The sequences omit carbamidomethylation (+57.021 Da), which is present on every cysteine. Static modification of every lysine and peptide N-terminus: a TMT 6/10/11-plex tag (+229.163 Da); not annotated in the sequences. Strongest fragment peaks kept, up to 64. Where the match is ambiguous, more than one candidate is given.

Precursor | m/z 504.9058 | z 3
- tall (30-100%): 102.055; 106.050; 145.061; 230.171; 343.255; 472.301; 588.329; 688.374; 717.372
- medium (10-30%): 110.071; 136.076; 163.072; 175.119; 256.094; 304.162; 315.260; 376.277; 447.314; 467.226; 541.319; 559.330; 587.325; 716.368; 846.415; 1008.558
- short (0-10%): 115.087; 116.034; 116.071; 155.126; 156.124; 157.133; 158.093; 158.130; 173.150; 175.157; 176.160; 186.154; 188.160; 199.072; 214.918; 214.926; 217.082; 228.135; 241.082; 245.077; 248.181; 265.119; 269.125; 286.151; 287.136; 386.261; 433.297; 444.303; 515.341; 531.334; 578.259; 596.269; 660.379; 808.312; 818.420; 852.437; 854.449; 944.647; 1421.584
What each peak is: y1 +R 175.119, y2 +E 304.162, y3 +Y 467.226, y4 +E 596.269, b1 +L 343.255, b2 +E 472.301, b3 +S 559.330, b4 +E 688.374, y1-17 158.093, y2-18 286.151, y2-17 287.136, y4-18 578.259, y6-17 808.312, b3-18 541.319, a1 315.260, a2 444.303, a3 531.334, a4 660.379, imm E 102.055, imm Y 136.076, intact tag 230.171
First choice: LESENDEYER (almost certain)
Mods: only the fixed ones | Calculated monoisotopic mass: 1511.6943 Da | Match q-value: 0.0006 | Source protein: Pre-mRNA-processing factor 6 (PRPF6, O94906) | Protein's organism: Homo sapiens

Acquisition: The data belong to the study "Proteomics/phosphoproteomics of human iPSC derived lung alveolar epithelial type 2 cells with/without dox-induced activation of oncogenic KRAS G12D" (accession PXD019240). The sample comes from Homo sapiens. Experimental condition: strain: iPSC line with NKX2-1 GFP and SFTPC tdTomato reporters; material: iPSC-derived alveolar epithelial type 2 cells; genotype: doxycycline-inducible KRAS G12D in AAVS1; extract: whole proteome; tmt mix: doxycycline vs vehicle. Digestion was done with trypsin. For these measurements the instrument was Q Exactive HF-X. The software merged each recognised isotope cluster into one peak at charge 1.